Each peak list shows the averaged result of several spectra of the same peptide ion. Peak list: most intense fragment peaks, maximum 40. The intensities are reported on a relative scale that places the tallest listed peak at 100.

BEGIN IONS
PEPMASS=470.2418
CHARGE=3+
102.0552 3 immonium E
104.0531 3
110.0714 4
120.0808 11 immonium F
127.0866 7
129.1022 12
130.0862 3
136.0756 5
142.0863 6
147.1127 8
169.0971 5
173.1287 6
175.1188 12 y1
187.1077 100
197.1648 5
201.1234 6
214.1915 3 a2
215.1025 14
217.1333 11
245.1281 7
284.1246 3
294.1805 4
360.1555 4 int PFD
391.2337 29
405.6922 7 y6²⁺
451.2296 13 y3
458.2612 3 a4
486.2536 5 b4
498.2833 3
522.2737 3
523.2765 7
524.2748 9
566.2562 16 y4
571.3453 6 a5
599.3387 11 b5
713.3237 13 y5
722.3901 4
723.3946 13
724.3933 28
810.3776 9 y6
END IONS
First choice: KIDEIPFDFER (99%)
Modifications: none
Chemical formula: C65H97N15O20
Source protein: Magnesium-transporting ATPase, P-type 1 (mgtA, P0ABB8)
Location: 439-449

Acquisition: Source species: Escherichia coli. For these spectra the fragmentation method was HCD.